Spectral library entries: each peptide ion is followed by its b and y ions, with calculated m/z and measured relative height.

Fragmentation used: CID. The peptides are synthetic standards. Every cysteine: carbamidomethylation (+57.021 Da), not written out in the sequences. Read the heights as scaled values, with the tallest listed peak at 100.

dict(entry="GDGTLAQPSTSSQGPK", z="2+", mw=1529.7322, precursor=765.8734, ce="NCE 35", masses=[244.166, 301.187, 331.125, 444.209, 515.246, 516.278, 600.815, 603.310, 643.305, 651.338, 704.357, 737.363, 740.357, 791.389, 888.442, 928.437, 1016.501, 1087.538, 1200.622, 1230.560], heights=[1, 1, 2, 1, 8, 3, 4, 4, 15, 1, 1, 1, 2, 3, 100, 1, 35, 25, 2, 1], label=["y2", "y3", "b4", "b5", "b6", "y5", "y12 2+", "y6", "b7", "y13 2+", "y7", "y15 2+", "b8", "y8", "y9", "b10", "y10", "y11", "y12", "b13"])

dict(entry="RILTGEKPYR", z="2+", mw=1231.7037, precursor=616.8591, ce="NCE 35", masses=[175.119, 270.192, 271.176, 338.182, 375.201, 383.277, 425.725, 435.235, 448.272, 482.267, 484.324, 538.809, 541.346, 563.330, 670.388, 692.373, 749.394, 798.483, 850.442, 895.536, 963.526, 1058.599, 1076.610], heights=[2, 3, 1, 1, 4, 4, 2, 13, 3, 4, 5, 7, 6, 100, 81, 3, 7, 26, 10, 1, 12, 23, 28], label=["y1", "b2", "b5 2+", "y2", "y6 2+", "b3", "y7 2+", "y3", "b8 2+", "y8 2+", "b4", "y9 2+", "b5", "y4", "b6", "y5", "y6", "b7", "y7", "b8", "y8", "b9", "y9"])

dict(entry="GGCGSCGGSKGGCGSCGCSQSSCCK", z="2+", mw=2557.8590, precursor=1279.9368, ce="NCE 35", masses=[419.134, 467.174, 554.206, 641.238, 856.329, 890.320, 908.335, 965.356, 990.858, 1016.359, 1022.378, 1046.853, 1070.873, 1073.381, 1114.389, 1126.869, 1142.900, 1206.884, 1233.411, 1239.430, 1251.426, 1320.444, 1326.462, 1377.465, 1537.496, 1543.514, 1594.517, 1651.539, 1866.666, 1918.635, 1980.708], heights=[4, 16, 7, 35, 30, 6, 21, 30, 15, 7, 6, 5, 32, 39, 18, 27, 33, 33, 100, 10, 9, 6, 6, 13, 18, 5, 36, 100, 15, 35, 14], label=["b5", "y3", "y4", "y5", "y7", "y16 2+", "b10", "b11", "y19 2+", "y8", "b12", "b22 2+", "y20 2+", "y9", "y21 2+", "b23 2+", "y22 2+", "b24 2+", "y10", "b14", "y24 2+", "y11", "b15", "y12", "y13", "b17", "y14", "y15", "y17", "b20", "y19"])

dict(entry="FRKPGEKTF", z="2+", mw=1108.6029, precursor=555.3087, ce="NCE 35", masses=[166.086, 265.166, 267.134, 304.177, 358.198, 395.229, 422.245, 432.272, 472.769, 481.775, 524.271, 529.325, 586.346, 678.346, 715.389, 806.441, 843.484, 944.531, 962.542], heights=[2, 1, 6, 5, 3, 5, 100, 11, 57, 17, 5, 2, 2, 7, 14, 5, 13, 1, 1], label=["y1", "b4 2+", "y2", "b2", "b6 2+", "y3", "b7 2+", "b3", "b8 2+", "y8 2+", "y4", "b4", "b5", "y6", "b6", "y7", "b7", "b8", "y8"])

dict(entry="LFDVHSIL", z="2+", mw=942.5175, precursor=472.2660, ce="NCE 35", masses=[235.142, 245.186, 261.160, 332.218, 342.190, 350.177, 376.187, 406.719, 415.724, 568.345, 612.314, 683.372, 699.346, 812.430, 830.441], heights=[2, 18, 28, 2, 2, 6, 12, 49, 27, 10, 6, 100, 29, 77, 16], label=["y4 2+", "y2", "b2", "y3", "y6 2+", "b6 2+", "b3", "b7 2+", "y7 2+", "y5", "b5", "y6", "b6", "b7", "y7"])

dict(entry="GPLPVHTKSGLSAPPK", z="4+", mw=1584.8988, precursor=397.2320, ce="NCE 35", masses=[147.113, 155.081, 171.113, 206.631, 244.166, 250.147, 268.166, 277.501, 301.176, 306.512, 306.689, 325.519, 329.194, 335.200, 341.218, 363.213, 365.218, 374.880, 378.716, 407.903, 412.255, 415.748, 415.903, 440.254, 442.764, 448.254, 459.264, 464.287, 477.949, 480.605, 487.775, 493.287, 499.287, 510.300, 544.317, 561.817, 587.833, 601.346, 611.351, 612.372, 623.351, 659.878, 669.393, 671.878, 702.393, 716.420, 756.425, 764.946, 830.488, 884.520, 917.520, 985.568], heights=[1, 6, 1, 1, 1, 1, 3, 1, 1, 1, 1, 1, 1, 1, 11, 3, 1, 2, 9, 1, 2, 4, 4, 39, 1, 2, 1, 1, 100, 1, 1, 4, 3, 4, 1, 4, 2, 1, 1, 1, 6, 3, 1, 1, 1, 1, 1, 1, 1, 1, 1, 1], label=["y1", "b2", "y3 2+", "y4 2+", "y2", "y5 2+", "b3", "b8 3+", "b6 2+", "b9 3+", "y6 2+", "b10 3+", "y10 3+", "y7 2+", "y3", "b11 3+", "b4", "y11 3+", "y8 2+", "y12 3+", "y4", "b8 2+", "b13 3+", "y13 3+", "y9 2+", "b14 3+", "b9 2+", "b5", "y14 3+", "b15 3+", "b10 2+", "y10 2+", "y5", "y15 3+", "b11 2+", "y11 2+", "b12 2+", "b6", "y12 2+", "y6", "b13 2+", "y13 2+", "y7", "b14 2+", "b7", "y14 2+", "y8", "y15 2+", "b8", "y9", "b9", "y10"])

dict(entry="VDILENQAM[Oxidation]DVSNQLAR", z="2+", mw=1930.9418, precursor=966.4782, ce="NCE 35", masses=[328.187, 359.240, 441.271, 487.299, 525.256, 570.313, 601.342, 624.804, 681.825, 684.356, 688.374, 746.346, 787.442, 802.888, 812.415, 859.431, 883.452, 902.469, 1030.487, 1049.504, 1120.542, 1145.514, 1244.583, 1248.600, 1331.615, 1362.643, 1445.658, 1491.686, 1573.716, 1604.770, 1686.800, 1717.854, 1757.837], heights=[4, 8, 3, 9, 2, 9, 21, 1, 2, 4, 100, 5, 17, 16, 10, 12, 7, 26, 8, 26, 40, 9, 30, 14, 5, 40, 4, 13, 6, 1, 6, 1, 7], label=["b3", "y3", "b4", "y4", "y9 2+", "b5", "y5", "y11 2+", "y12 2+", "b6", "y6", "y13 2+", "y7", "y14 2+", "b7", "y15 2+", "b8", "y8", "b9", "y9", "y10", "b10", "b11", "y11", "b12", "y12", "b13", "y13", "b14", "y14", "b15", "y15", "b16"])

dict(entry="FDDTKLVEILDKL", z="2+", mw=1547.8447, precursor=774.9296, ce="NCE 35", masses=[260.197, 263.103, 360.682, 365.721, 375.224, 378.130, 410.216, 415.255, 479.177, 488.308, 531.279, 535.845, 586.368, 601.392, 607.272, 645.335, 701.395, 709.382, 720.356, 730.435, 819.425, 829.503, 942.587, 948.467, 1061.551, 1070.682, 1171.730, 1174.635, 1286.757, 1289.662, 1417.757], heights=[15, 3, 1, 1, 14, 5, 3, 4, 12, 15, 16, 4, 19, 24, 12, 16, 29, 100, 19, 95, 29, 20, 26, 23, 38, 9, 6, 44, 7, 51, 3], label=["y2", "b2", "b6 2+", "y6 2+", "y3", "b3", "b7 2+", "y7 2+", "b4", "y4", "b9 2+", "y9 2+", "y10 2+", "y5", "b5", "b11 2+", "y12 2+", "b12 2+", "b6", "y6", "b7", "y7", "y8", "b8", "b9", "y9", "y10", "b10", "y11", "b11", "b12"])

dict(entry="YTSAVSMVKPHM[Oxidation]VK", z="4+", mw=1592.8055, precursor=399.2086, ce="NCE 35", masses=[147.113, 177.430, 197.112, 246.181, 252.479, 265.118, 285.502, 314.168, 329.182, 352.150, 358.193, 378.215, 393.217, 414.895, 423.187, 427.749, 450.218, 477.588, 483.241, 484.250, 493.270, 522.256, 530.276, 536.786, 586.320, 601.305, 609.288, 621.839, 627.328, 665.354, 674.823, 724.357, 740.328, 755.423, 839.397, 854.492], heights=[3, 1, 1, 1, 2, 15, 2, 56, 10, 4, 52, 10, 9, 2, 16, 35, 1, 32, 3, 2, 23, 7, 1, 100, 25, 1, 6, 10, 7, 1, 1, 1, 1, 1, 1, 1], label=["y1", "y4 3+", "y3 2+", "y2", "y6 3+", "b2", "y7 3+", "y5 2+", "y8 3+", "b3", "y9 3+", "y6 2+", "y3", "y11 3+", "b4", "y7 2+", "b12 3+", "y13 3+", "b13 3+", "b9 2+", "y8 2+", "b5", "y4", "y9 2+", "y10 2+", "b11 2+", "b6", "y11 2+", "y5", "y12 2+", "b12 2+", "b13 2+", "b7", "y6", "b8", "y7"])

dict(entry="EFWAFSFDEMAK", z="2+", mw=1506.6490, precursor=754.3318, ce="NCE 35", masses=[218.150, 277.118, 349.190, 414.184, 463.198, 478.233, 523.237, 534.235, 593.260, 616.276, 681.303, 689.810, 740.328, 768.335, 827.360, 915.404, 974.429, 1030.431, 1045.466, 1159.473, 1231.545, 1290.514, 1361.551, 1378.614], heights=[1, 5, 6, 2, 10, 14, 37, 23, 15, 15, 31, 22, 63, 9, 100, 4, 76, 7, 35, 5, 27, 5, 17, 1], label=["y2", "b2", "y3", "y7 2+", "b3", "y4", "y9 2+", "b4", "y5", "y10 2+", "b5", "y11 2+", "y6", "b6", "y7", "b7", "y8", "b8", "y9", "b9", "y10", "b10", "b11", "y11"])

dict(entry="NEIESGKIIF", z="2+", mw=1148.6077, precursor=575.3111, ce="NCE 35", masses=[166.086, 244.093, 279.170, 289.189, 357.177, 379.688, 392.254, 397.226, 436.230, 453.768, 486.219, 492.772, 518.290, 520.349, 630.273, 664.403, 758.368, 793.445, 871.452, 906.529, 984.536, 1035.572], heights=[12, 22, 21, 1, 35, 1, 4, 1, 14, 2, 15, 73, 2, 3, 2, 23, 11, 48, 81, 37, 100, 1], label=["y1", "b2", "y2", "y5 2+", "b3", "b7 2+", "y3", "y7 2+", "b8 2+", "y8 2+", "b4", "b9 2+", "y9 2+", "y4", "b6", "y6", "b7", "y7", "b8", "y8", "b9", "y9"])

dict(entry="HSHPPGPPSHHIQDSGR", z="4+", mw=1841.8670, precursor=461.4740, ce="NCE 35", masses=[160.090, 175.119, 186.092, 205.100, 225.098, 230.109, 232.140, 237.450, 271.472, 278.635, 298.812, 307.146, 317.158, 319.172, 338.175, 344.498, 355.672, 362.157, 378.520, 390.185, 404.198, 406.704, 410.871, 427.879, 429.878, 434.199, 447.714, 462.229, 470.566, 475.234, 494.580, 508.908, 516.244, 518.750, 540.266, 556.263, 556.926, 562.258, 567.276, 569.277, 584.773, 613.284, 615.802, 641.315, 644.313, 675.342, 692.839, 705.345, 710.337, 741.366, 762.858, 807.390, 812.401, 894.422, 949.460, 1031.481, 1036.492, 1133.545, 1230.597], heights=[1, 1, 1, 1, 3, 1, 1, 1, 1, 1, 1, 5, 1, 9, 3, 8, 3, 8, 1, 15, 4, 18, 9, 6, 2, 5, 4, 1, 1, 1, 100, 7, 10, 2, 1, 1, 1, 12, 11, 3, 4, 3, 11, 1, 8, 7, 12, 1, 1, 3, 1, 1, 1, 1, 1, 1, 1, 1, 1], label=["y3 2+", "y1", "b5 3+", "b6 3+", "b2", "b4 2+", "y2", "b7 3+", "y7 3+", "b5 2+", "b9 3+", "b6 2+", "y8 3+", "y3", "y6 2+", "b10 3+", "b7 2+", "b3", "y10 3+", "b11 3+", "b8 2+", "y7 2+", "y11 3+", "b12 3+", "y12 3+", "y4", "b9 2+", "y13 3+", "b13 3+", "y8 2+", "y14 3+", "b14 3+", "b10 2+", "y9 2+", "y15 3+", "b5", "b16 3+", "y5", "y10 2+", "y16 3+", "b11 2+", "b6", "y11 2+", "b12 2+", "y12 2+", "y6", "y13 2+", "b13 2+", "b7", "y14 2+", "b14 2+", "b8", "y7", "b9", "y8", "b10", "y9", "y10", "y11"])